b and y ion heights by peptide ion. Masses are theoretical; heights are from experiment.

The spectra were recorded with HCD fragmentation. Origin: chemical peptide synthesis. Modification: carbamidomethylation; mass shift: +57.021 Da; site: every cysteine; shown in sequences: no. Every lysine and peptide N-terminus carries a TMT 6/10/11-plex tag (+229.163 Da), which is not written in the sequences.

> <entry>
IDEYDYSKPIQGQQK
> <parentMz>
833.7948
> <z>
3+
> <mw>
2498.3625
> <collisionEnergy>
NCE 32
peak_mz,I(rel) %,Annotation
343.25,20.0,b1
376.28,20.0,y1
409.24,2.0,y5^2
458.28,41.0,b2
504.33,16.0,y2
514.31,12.0,y7^2
587.32,18.0,b3
632.39,8.0,y3
689.41,41.0,y4
692.94,18.0,y8^2
736.89,99.0,b8^2
750.39,7.0,b4
785.41,8.0,b9^2
817.47,36.0,y5
817.99,100.0,y10^2
841.96,29.0,b10^2
865.41,72.0,b5
875.50,12.0,y11^2
905.98,30.0,b11^2
930.56,7.0,y6
934.50,9.0,b12^2
957.03,17.0,y12^2
998.53,11.0,b13^2
1021.55,32.0,y13^2
1027.61,80.0,y7
1062.55,10.0,b14^2
1079.07,27.0,y14^2
1115.51,8.0,b7
1384.87,2.0,y8
1472.77,8.0,b8
END

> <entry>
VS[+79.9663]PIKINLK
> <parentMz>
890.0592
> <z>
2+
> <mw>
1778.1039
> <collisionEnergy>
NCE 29
peak_mz,I(rel) %,Annotation
329.24,30.0,b1
376.28,56.0,y1
489.36,27.0,y2
496.24,52.0,b2
537.38,3.0,y5^2
603.40,23.0,y3
642.44,100.0,y7^2
645.88,4.0,b7^2
702.42,17.0,b8^2
706.37,9.0,b4
716.49,26.0,y4
725.94,12.0,y8^2
1063.63,9.0,b5
1073.74,13.0,y5
1176.72,4.0,b6
1283.88,97.0,y7
1403.84,4.0,b8
END

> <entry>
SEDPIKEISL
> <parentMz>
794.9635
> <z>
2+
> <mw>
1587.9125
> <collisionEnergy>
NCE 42
peak_mz,I(rel) %,Annotation
219.13,2.0,y2
317.20,14.0,b1
446.24,19.0,b2
561.27,100.0,b3
564.84,12.0,b6^2
629.36,24.0,b7^2
658.32,7.0,b4
685.90,3.0,b8^2
729.42,2.0,b9^2
771.41,8.0,b5
818.52,9.0,y5
931.60,1.0,y6
1028.66,14.0,y7
END

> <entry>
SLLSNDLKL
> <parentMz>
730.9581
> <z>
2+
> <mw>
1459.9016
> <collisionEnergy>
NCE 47
peak_mz,I(rel) %,Annotation
317.20,100.0,b1
430.29,76.0,b2
489.36,30.0,y2
543.37,30.0,b3
602.44,23.0,y3
630.40,12.0,b4
717.47,5.0,y4
744.45,6.0,b5
831.51,3.0,y5
859.47,33.0,b6
918.55,6.0,y6
972.56,4.0,b7
1031.63,3.0,y7
1144.71,1.0,y8
END

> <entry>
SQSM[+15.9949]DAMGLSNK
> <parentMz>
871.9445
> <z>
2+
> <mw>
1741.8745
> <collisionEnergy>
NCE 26
peak_mz,I(rel) %,Annotation
577.35,33.3,y3
747.46,33.3,y5
794.36,100.0,b5
949.53,100.0,y7
END

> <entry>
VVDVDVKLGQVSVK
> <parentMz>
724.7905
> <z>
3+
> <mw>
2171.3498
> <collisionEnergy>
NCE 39
peak_mz,I(rel) %,Annotation
329.24,100.0,b1
376.28,86.9,y1
428.31,34.4,b2
475.34,21.3,y2
543.33,86.9,b3
562.38,59.0,y3
607.38,50.8,b7^2
642.40,13.1,b4
658.94,18.0,y8^2
661.44,22.9,y4
663.92,22.9,b8^2
692.43,16.4,b9^2
708.47,90.2,y9^2
756.46,31.2,b10^2
757.43,67.2,b5
765.98,9.8,y10^2
789.50,8.2,y5
806.00,14.8,b11^2
815.52,32.8,y11^2
846.52,32.8,y6
849.51,13.1,b12^2
856.50,9.8,b6
873.03,13.1,y12^2
899.05,4.9,b13^2
922.57,22.9,y13^2
959.61,18.0,y7
1316.87,1.6,y8
END

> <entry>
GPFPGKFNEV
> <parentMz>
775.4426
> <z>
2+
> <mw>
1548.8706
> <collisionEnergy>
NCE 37
peak_mz,I(rel) %,Annotation
287.19,75.0,b1
384.24,11.0,b2
510.29,20.0,y7^2
521.83,38.0,b6^2
531.31,91.0,b3
595.36,20.0,b7^2
628.37,4.0,b4
632.35,6.0,y9^2
652.38,47.0,b8^2
685.39,7.0,b5
716.90,59.0,b9^2
922.52,11.0,y6
1019.57,100.0,y7
1166.64,10.0,y8
1263.69,24.0,y9
END

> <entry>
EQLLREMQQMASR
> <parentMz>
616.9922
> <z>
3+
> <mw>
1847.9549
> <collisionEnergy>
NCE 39
peak_mz,I(rel) %,Annotation
175.12,98.0,y1
262.15,18.0,y2
333.19,25.0,y3
359.21,35.0,b1
435.27,23.0,b5^2
464.23,31.0,y4
487.27,73.0,b2
499.80,18.0,b6^2
565.32,26.0,b7^2
568.77,3.0,y9^2
592.29,35.0,y5
600.36,86.0,b3
625.31,9.0,y10^2
629.34,63.0,b8^2
681.85,9.0,y11^2
693.37,100.0,b9^2
713.44,28.0,b4
720.35,27.0,y6
745.88,34.0,y12^2
758.89,42.0,b10^2
794.41,24.0,b11^2
837.93,25.0,b12^2
851.39,29.0,y7
980.43,24.0,y8
END